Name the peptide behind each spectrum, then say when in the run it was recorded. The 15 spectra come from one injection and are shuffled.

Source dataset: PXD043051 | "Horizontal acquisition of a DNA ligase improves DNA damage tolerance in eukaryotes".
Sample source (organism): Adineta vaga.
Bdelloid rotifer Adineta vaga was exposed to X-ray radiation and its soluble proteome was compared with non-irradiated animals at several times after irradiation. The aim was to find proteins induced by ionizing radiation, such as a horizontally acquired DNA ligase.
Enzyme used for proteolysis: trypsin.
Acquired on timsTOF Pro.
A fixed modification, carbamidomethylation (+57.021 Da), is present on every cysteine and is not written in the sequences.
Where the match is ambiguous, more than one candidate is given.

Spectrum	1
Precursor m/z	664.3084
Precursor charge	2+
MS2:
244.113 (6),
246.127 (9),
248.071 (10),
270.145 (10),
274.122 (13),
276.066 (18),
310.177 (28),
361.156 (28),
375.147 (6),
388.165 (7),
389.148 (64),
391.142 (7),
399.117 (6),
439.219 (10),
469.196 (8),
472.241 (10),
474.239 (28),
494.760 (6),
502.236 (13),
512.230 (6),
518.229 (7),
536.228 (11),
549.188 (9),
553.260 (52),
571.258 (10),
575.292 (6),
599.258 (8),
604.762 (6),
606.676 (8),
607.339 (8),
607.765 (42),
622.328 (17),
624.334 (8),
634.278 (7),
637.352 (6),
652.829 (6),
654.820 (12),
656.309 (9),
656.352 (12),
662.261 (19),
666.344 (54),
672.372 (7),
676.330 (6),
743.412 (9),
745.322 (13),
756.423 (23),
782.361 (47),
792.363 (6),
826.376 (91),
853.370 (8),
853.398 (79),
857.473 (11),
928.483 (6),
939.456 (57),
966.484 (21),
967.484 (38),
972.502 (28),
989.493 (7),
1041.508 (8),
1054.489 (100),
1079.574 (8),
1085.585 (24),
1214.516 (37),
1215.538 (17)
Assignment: LCDICLNEYK (0.99)
Fragment annotation:
- 310.177: y2
- 439.219: y3
- 553.260: y4
- 666.344: y5
- 826.376: y6
- 939.456: y7
- 1054.489: y8
- 1214.516: y9
- 607.765: y9++
- 274.122: b2
- 389.148: b3
- 502.236: b4
- 662.261: b5
- 536.228: y4-NH3
- 599.258: y9-NH3++
- 246.127: a2
- 361.156: a3
- 474.239: a4
- 248.071: CD-CO internal
- 276.066: CD internal
- 388.165: CLN internal
tR = 43.4 min

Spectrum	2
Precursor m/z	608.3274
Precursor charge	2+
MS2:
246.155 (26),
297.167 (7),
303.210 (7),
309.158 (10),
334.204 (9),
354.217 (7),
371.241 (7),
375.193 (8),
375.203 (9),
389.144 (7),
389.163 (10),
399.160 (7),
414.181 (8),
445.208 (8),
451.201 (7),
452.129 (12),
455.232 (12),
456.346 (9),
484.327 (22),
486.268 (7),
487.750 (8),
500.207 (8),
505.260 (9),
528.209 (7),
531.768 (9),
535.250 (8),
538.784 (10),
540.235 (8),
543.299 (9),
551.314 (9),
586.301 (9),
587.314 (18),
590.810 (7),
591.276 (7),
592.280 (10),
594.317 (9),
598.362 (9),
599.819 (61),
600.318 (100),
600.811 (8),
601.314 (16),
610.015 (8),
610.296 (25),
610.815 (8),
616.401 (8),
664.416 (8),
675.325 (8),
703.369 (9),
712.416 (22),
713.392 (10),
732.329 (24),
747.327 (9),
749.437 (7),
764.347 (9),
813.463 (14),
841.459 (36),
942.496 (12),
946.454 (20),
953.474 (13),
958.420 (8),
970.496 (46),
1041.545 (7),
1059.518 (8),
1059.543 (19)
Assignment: RITLGGNEEAR (0.99)
Fragment annotation:
- 246.155: y2
- 375.203: y3
- 732.329: y7
- 946.454: y9
- 1059.543: y10
- 371.241: b3
- 484.327: b4
- 598.362: b6
- 712.416: b7
- 841.459: b8
- 970.496: b9
- 1041.545: b10
- 354.217: b3-NH3
- 953.474: b9-NH3
- 813.463: a8
- 599.819: parent-NH3++
tR = 11.8 min

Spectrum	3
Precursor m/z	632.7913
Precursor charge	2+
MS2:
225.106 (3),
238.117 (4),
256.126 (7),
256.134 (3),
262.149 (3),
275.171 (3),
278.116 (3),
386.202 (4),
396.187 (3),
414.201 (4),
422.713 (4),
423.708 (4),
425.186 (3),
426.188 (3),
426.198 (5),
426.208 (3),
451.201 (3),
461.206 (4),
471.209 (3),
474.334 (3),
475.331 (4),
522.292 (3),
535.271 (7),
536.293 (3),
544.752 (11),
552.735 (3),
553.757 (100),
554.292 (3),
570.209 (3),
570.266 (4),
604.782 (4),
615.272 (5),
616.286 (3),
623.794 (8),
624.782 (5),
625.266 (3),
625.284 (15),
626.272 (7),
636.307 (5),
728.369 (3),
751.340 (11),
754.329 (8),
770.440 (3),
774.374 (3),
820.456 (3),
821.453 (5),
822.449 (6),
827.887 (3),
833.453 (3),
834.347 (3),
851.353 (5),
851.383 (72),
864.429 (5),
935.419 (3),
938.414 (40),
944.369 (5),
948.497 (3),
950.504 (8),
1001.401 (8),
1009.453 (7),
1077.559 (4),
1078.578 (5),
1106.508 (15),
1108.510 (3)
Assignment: GTPASPQCGFSR (0.99)
Fragment annotation:
- 262.149: y2
- 626.272: y5
- 754.329: y6
- 851.383: y7
- 426.198: y7++
- 938.414: y8
- 1009.453: y9
- 1106.508: y10
- 553.757: y10++
- 256.126: b3
- 414.201: b5
- 834.347: y7-NH3
- 544.752: y10-H2O++
- 238.117: b3-H2O
- 396.187: b5-H2O
- 386.202: a5
- 623.794: parent-H2O++
tR = 19.9 min

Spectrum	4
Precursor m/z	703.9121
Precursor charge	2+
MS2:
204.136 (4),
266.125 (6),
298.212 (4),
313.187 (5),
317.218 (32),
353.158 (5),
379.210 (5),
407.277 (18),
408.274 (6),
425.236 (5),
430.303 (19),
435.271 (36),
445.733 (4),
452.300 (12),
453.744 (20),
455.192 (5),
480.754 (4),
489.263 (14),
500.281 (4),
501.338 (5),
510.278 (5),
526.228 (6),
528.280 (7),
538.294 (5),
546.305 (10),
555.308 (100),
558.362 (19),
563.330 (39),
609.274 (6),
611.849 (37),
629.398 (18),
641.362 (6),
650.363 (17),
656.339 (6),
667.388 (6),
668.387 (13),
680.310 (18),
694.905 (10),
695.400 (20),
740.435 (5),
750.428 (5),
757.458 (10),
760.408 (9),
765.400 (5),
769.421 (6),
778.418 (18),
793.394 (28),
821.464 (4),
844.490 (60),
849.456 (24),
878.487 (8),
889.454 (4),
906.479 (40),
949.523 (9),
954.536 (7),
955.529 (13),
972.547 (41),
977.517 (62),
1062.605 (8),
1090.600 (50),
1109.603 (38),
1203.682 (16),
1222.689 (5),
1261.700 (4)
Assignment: ALIHQSQAGALIGK (0.99)
Fragment annotation:
- 204.136: y2
- 317.218: y3
- 430.303: y4
- 501.338: y5
- 558.362: y6
- 629.398: y7
- 757.458: y8
- 844.490: y9
- 972.547: y10
- 1109.603: y11
- 555.308: y11++
- 1222.689: y12
- 611.849: y12++
- 668.387: y13++
- 298.212: b3
- 435.271: b4
- 563.330: b5
- 650.363: b6
- 778.418: b7
- 849.456: b8
- 425.236: b8++
- 906.479: b9
- 453.744: b9++
- 977.517: b10
- 489.263: b10++
- 1090.600: b11
- 1203.682: b12
- 740.435: y8-NH3
- 954.536: y10-H2O
- 955.529: y10-NH3
- 546.305: b5-NH3
- 760.408: b7-H2O
- 889.454: b9-NH3
- 480.754: b10-NH3++
- 407.277: a4
- 750.428: a7
- 821.464: a8
- 878.487: a9
- 949.523: a10
- 1062.605: a11
- 694.905: parent-H2O++
- 695.400: parent-NH3++
- 266.125: HQ internal
- 313.187: AGAL internal
- 353.158: HQS internal
- 379.210: IHQ internal
tR = 30.9 min

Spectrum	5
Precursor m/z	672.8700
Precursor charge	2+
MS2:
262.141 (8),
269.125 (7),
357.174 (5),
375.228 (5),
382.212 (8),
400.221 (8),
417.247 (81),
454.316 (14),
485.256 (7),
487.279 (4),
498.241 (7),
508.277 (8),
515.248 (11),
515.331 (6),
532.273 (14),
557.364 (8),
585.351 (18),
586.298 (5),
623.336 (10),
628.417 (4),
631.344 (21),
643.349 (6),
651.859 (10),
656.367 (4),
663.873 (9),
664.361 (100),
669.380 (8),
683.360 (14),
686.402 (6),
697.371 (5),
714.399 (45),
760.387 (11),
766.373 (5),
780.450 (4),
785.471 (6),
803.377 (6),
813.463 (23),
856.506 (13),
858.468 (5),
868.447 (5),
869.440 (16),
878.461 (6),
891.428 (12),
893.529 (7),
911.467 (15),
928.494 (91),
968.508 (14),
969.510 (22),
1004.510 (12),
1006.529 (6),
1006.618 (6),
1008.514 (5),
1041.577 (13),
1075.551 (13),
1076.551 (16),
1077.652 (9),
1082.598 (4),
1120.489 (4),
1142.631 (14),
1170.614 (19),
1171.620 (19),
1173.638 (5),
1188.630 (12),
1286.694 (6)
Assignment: RIAIMEVDLER (0.99)
Fragment annotation:
- 417.247: y3
- 532.273: y4
- 631.344: y5
- 760.387: y6
- 891.428: y7
- 1004.510: y8
- 1075.551: y9
- 1188.630: y10
- 454.316: b4
- 585.351: b5
- 714.399: b6
- 813.463: b7
- 928.494: b8
- 1041.577: b9
- 1170.614: b10
- 400.221: y3-NH3
- 515.248: y4-NH3
- 1171.620: y10-NH3
- 586.298: y10-NH3++
- 697.371: b6-NH3
- 911.467: b8-NH3
- 557.364: a5
- 686.402: a6
- 785.471: a7
- 1142.631: a10
- 663.873: parent-H2O++
- 664.361: parent-NH3++
- 1076.551: y9 M+1
tR = 51.0 min

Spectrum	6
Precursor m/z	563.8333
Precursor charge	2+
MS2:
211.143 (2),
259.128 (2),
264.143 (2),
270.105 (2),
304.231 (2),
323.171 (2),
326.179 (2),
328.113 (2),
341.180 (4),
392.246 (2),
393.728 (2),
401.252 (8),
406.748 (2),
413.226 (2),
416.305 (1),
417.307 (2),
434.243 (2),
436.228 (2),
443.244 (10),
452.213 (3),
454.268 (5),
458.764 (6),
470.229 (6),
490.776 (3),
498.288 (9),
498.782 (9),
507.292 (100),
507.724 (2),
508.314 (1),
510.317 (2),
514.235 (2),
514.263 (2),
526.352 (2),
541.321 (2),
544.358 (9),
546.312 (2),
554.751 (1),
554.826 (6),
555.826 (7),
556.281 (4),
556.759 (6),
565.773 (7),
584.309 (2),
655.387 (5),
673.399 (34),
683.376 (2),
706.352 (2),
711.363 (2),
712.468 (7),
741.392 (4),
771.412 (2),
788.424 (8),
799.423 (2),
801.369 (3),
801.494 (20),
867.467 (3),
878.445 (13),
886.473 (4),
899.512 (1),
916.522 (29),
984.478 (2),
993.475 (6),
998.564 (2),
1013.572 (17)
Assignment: LPDKEQIRK (0.99)
Fragment annotation:
- 416.305: y3
- 544.358: y4
- 673.399: y5
- 801.494: y6
- 401.252: y6++
- 916.522: y7
- 458.764: y7++
- 1013.572: y8
- 507.292: y8++
- 211.143: b2
- 454.268: b4
- 711.363: b6
- 490.776: b8++
- 655.387: y5-H2O
- 392.246: y6-H2O++
- 498.288: y8-H2O++
- 498.782: y8-NH3++
- 683.376: a6
- 554.826: parent-H2O++
- 341.180: PDK internal
tR = 6.1 min

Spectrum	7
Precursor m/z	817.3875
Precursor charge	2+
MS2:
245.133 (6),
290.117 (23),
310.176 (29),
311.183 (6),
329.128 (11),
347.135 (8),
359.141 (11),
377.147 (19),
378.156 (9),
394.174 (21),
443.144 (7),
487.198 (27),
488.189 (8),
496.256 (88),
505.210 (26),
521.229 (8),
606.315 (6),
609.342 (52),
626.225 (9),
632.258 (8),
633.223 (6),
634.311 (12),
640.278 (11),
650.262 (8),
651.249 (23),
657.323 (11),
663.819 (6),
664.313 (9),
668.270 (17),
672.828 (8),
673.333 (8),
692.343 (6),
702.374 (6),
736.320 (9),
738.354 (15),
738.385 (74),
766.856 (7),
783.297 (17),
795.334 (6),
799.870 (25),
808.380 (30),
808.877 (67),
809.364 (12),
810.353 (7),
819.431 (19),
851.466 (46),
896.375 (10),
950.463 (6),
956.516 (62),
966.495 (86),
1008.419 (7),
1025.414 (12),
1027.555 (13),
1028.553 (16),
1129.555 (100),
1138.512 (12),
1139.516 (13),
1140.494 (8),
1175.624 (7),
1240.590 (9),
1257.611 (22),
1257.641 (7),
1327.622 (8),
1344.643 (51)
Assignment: TGMSQYDLELWYK (0.99)
Fragment annotation:
- 310.176: y2
- 496.256: y3
- 609.342: y4
- 738.385: y5
- 851.466: y6
- 966.495: y7
- 1129.555: y8
- 1257.611: y9
- 1344.643: y10
- 672.828: y10++
- 738.354: y11++
- 766.856: y12++
- 290.117: b3
- 377.147: b4
- 505.210: b5
- 668.270: b6
- 783.297: b7
- 896.375: b8
- 1025.414: b9
- 1138.512: b10
- 1240.590: y9-NH3
- 1327.622: y10-NH3
- 663.819: y10-H2O++
- 664.313: y10-NH3++
- 359.141: b4-H2O
- 487.198: b5-H2O
- 488.189: b5-NH3
- 650.262: b6-H2O
- 651.249: b6-NH3
- 640.278: a6
- 808.380: parent-H2O++
- 808.877: parent-NH3++
- 329.128: MSQ-H2O internal
- 347.135: MSQ internal
- 673.333: y10++ M+1
- 1139.516: b10 M+1
tR = 71.2 min

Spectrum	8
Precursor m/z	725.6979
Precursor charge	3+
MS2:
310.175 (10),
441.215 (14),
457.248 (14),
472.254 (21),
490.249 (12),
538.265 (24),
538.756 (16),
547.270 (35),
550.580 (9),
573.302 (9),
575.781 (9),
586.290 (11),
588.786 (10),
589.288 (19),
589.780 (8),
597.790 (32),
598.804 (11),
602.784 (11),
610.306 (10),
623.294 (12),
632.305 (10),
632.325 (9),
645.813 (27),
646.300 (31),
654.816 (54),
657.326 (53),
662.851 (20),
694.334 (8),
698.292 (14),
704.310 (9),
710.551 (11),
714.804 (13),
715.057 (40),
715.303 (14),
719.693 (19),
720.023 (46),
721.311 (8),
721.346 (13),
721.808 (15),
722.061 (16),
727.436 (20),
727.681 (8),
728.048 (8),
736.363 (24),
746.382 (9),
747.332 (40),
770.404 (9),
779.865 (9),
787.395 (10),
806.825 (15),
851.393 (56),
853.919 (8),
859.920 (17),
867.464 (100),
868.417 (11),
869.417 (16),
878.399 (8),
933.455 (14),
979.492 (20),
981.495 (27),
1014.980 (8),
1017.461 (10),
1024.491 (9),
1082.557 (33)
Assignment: SRLDTYDKNTNPIAEFYK (0.99)
Fragment annotation:
- 310.175: y2
- 457.248: y3
- 586.290: y4
- 657.326: y5
- 770.404: y6
- 867.464: y7
- 981.495: y8
- 1082.557: y9
- 598.804: y10++
- 662.851: y11++
- 472.254: b4
- 573.302: b5
- 736.363: b6
- 851.393: b7
- 979.492: b8
- 490.249: b8++
- 547.270: b9++
- 597.790: b10++
- 654.816: b11++
- 859.920: b15++
- 933.455: b16++
- 1014.980: b17++
- 538.265: b9-H2O++
- 538.756: b9-NH3++
- 588.786: b10-H2O++
- 589.288: b10-NH3++
- 645.813: b11-H2O++
- 646.300: b11-NH3++
- 694.334: b12-H2O++
- 719.693: parent-H2O+++
- 720.023: parent-NH3+++
tR = 50.9 min

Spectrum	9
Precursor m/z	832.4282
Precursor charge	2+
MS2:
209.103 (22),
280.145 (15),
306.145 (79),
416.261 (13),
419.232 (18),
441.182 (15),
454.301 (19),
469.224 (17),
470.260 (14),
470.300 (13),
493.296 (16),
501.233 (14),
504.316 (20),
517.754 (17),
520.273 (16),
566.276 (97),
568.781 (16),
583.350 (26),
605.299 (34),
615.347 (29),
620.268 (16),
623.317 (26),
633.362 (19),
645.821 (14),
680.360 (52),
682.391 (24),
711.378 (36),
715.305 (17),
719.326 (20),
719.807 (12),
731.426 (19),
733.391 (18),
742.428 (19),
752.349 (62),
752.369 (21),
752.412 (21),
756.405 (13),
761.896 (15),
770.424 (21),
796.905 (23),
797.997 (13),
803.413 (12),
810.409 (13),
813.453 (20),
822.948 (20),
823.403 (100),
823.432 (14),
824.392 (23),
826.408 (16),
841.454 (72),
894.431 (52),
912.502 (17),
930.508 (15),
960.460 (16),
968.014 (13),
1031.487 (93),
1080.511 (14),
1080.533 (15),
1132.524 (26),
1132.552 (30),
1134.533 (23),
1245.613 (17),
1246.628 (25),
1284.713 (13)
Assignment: AAYLLTHAAWPYMR (0.99)
Fragment annotation:
- 469.224: y3
- 566.276: y4
- 752.349: y5
- 823.403: y6
- 894.431: y7
- 1031.487: y8
- 1132.524: y9
- 1245.613: y10
- 623.317: y10++
- 796.905: y13++
- 306.145: b3
- 419.232: b4
- 633.362: b6
- 770.424: b7
- 841.454: b8
- 912.502: b9
- 752.369: y12-H2O++
- 615.347: b6-H2O
- 752.412: b7-H2O
- 742.428: a7
- 823.432: parent-H2O++
- 209.103: HA internal
tR = 62.9 min

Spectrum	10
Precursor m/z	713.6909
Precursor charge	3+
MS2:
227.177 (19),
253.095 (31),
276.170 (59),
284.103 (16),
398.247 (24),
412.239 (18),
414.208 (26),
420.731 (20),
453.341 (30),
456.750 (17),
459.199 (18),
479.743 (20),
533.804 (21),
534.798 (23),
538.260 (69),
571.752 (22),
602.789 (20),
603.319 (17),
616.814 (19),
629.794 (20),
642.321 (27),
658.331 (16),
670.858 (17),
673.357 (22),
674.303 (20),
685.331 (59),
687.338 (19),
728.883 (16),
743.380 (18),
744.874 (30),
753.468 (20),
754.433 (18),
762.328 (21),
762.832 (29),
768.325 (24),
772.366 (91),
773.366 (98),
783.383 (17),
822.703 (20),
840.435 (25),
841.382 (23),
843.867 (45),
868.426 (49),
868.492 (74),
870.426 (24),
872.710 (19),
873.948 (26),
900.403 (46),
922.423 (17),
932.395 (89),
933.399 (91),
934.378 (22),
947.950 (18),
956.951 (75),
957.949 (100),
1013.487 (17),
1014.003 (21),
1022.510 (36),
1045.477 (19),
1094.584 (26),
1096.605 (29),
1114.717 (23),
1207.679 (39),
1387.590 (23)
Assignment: LLLLYHDPELCSFFDTR (0.99)
Fragment annotation:
- 276.170: y2
- 538.260: y4
- 685.331: y5
- 772.366: y6
- 932.395: y7
- 1045.477: y8
- 762.328: y12++
- 843.867: y13++
- 900.403: y14++
- 956.951: y15++
- 1013.487: y16++
- 227.177: b2
- 453.341: b4
- 753.468: b6
- 868.492: b7
- 1094.584: b9
- 1207.679: b10
- 947.950: y15-H2O++
- 762.832: y12++ M+1
- 933.399: y7 M+1
tR = 86.1 min

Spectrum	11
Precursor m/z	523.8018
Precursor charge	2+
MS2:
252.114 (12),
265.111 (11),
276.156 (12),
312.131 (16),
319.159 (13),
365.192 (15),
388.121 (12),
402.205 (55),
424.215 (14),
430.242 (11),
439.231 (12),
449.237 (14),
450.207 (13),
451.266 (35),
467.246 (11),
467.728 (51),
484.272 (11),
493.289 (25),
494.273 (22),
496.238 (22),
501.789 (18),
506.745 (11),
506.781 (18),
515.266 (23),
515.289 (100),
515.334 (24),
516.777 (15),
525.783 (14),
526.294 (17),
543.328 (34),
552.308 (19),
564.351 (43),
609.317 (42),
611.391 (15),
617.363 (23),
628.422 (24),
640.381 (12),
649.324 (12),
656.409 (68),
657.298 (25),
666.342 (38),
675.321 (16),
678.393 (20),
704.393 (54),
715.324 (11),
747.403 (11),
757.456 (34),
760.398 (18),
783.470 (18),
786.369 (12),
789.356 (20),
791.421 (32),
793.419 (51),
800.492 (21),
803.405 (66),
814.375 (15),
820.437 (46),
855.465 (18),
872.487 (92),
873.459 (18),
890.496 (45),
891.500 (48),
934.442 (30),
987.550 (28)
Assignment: RVSSLITDR (0.99)
Fragment annotation:
- 617.363: y5
- 704.393: y6
- 791.421: y7
- 890.496: y8
- 430.242: b4
- 543.328: b5
- 656.409: b6
- 757.456: b7
- 872.487: b8
- 873.459: y8-NH3
- 526.294: b5-NH3
- 855.465: b8-NH3
- 515.334: a5
- 515.289: parent-NH3++
- 891.500: y8 M+1
tR = 14.8 min

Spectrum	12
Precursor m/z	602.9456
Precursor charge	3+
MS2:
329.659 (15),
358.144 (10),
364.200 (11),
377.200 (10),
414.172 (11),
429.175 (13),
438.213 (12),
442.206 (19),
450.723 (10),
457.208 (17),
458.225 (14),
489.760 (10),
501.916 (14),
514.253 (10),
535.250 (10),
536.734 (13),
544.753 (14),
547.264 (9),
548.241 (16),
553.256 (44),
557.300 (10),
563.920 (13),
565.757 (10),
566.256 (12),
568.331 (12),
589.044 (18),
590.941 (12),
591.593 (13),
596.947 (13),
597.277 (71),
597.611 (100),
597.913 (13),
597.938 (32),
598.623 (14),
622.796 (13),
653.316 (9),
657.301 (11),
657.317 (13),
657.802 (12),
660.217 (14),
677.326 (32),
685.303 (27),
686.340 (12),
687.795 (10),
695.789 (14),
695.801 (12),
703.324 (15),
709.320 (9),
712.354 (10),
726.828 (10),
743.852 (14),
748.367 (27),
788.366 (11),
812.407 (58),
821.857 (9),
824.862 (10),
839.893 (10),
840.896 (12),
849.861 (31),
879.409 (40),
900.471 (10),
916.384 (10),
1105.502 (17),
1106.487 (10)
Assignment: QDIHAHPEMAMEEIR (0.99)
Fragment annotation:
- 677.326: y5
- 748.367: y6
- 879.409: y7
- 1105.502: y9
- 553.256: y9++
- 657.301: y11++
- 839.893: y14++
- 565.757: b10++
- 695.801: b12++
- 547.264: b5-H2O
- 548.241: b5-NH3
- 685.303: b6-NH3
- 596.947: parent-H2O+++
- 597.277: parent-NH3+++
- 358.144: PEM internal
- 566.256: b10++ M+1
- 597.611: parent-NH3+++ M+1
- 657.802: y11++ M+1
tR = 35.6 min

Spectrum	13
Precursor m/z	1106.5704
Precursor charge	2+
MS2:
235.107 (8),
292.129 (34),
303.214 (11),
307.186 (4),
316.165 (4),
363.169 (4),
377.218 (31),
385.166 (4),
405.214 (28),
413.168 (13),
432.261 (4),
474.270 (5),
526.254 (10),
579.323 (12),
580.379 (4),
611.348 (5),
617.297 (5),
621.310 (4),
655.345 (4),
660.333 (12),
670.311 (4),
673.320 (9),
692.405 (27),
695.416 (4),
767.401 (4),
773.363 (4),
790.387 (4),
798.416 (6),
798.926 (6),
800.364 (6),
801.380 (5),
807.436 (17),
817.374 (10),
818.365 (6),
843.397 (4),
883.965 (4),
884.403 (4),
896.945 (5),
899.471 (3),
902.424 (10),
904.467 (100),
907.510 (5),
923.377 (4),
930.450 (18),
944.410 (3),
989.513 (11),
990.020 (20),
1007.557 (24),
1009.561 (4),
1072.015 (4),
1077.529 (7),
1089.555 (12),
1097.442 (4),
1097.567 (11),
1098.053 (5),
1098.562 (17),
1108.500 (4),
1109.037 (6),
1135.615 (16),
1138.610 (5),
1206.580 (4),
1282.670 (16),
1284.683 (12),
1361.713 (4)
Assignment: AYGLPDAELFQTVDLFEKR (0.99)
Fragment annotation:
- 303.214: y2
- 432.261: y3
- 579.323: y4
- 692.405: y5
- 807.436: y6
- 1007.557: y8
- 1135.615: y9
- 1282.670: y10
- 798.416: y13++
- 904.467: y15++
- 989.513: y17++
- 235.107: b2
- 292.129: b3
- 405.214: b4
- 617.297: b6
- 817.374: b8
- 930.450: b9
- 1077.529: b10
- 670.311: b7-H2O
- 377.218: a4
- 1097.567: parent-H2O++
- 1098.053: parent-NH3++
- 413.168: PDAE internal
- 526.254: PDAEL internal
- 673.320: PDAELF internal
- 990.020: y17++ M+1
tR = 90.2 min

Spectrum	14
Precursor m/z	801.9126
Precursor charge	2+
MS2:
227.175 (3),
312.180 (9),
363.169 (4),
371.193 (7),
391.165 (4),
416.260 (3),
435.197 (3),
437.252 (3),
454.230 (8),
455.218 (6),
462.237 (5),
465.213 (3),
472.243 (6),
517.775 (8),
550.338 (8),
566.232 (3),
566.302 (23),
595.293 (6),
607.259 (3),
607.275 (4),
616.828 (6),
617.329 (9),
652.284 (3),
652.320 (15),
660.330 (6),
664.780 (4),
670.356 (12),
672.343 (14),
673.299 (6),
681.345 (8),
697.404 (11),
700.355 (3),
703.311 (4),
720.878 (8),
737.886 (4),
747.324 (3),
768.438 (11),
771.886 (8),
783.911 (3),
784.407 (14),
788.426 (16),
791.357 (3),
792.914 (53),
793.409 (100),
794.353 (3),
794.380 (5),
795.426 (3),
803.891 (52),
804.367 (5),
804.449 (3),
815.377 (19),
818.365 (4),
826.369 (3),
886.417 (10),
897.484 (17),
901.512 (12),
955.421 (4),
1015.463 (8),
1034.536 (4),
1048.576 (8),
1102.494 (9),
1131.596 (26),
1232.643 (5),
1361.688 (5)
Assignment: QLETPHEAFLYVR (0.90)
Fragment annotation:
- 437.252: y3
- 550.338: y4
- 697.404: y5
- 768.438: y6
- 897.484: y7
- 1034.536: y8
- 517.775: y8++
- 1131.596: y9
- 566.302: y9++
- 1232.643: y10
- 616.828: y10++
- 1361.688: y11
- 681.345: y11++
- 737.886: y12++
- 371.193: b3
- 472.243: b4
- 672.343: y11-H2O++
- 454.230: b4-H2O
- 455.218: b4-NH3
- 818.365: b7-NH3
- 792.914: parent-H2O++
- 793.409: parent-NH3++
- 435.197: PHEA internal
- 465.213: ETPH internal
- 617.329: y10++ M+1
tR = 49.9 min

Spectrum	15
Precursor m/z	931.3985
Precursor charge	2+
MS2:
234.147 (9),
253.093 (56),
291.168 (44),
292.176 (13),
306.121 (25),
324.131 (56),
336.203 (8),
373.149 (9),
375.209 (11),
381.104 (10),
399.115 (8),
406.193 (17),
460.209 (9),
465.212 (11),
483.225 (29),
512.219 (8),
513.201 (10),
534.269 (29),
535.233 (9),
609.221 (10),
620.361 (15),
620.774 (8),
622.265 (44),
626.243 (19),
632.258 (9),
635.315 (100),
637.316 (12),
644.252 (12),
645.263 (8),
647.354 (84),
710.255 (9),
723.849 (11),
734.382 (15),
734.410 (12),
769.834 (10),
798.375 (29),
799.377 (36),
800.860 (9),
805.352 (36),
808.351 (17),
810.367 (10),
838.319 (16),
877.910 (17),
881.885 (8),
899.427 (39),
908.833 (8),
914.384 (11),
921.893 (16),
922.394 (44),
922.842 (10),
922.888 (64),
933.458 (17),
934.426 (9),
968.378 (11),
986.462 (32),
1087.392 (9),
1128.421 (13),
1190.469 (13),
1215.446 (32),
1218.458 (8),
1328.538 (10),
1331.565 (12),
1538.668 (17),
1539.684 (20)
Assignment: HDAPILSCCWSEDGSK (0.99)
Fragment annotation:
- 234.147: y2
- 291.168: y3
- 406.193: y4
- 535.233: y5
- 622.265: y6
- 808.351: y7
- 968.378: y8
- 1128.421: y9
- 1215.446: y10
- 1328.538: y11
- 1538.668: y13
- 769.834: y13++
- 805.352: y14++
- 253.093: b2
- 324.131: b3
- 534.269: b5
- 647.354: b6
- 734.382: b7
- 620.774: b10++
- 306.121: b3-H2O
- 922.394: parent-H2O++
- 922.888: parent-NH3++
- 1539.684: y13 M+1
tR = 42.2 min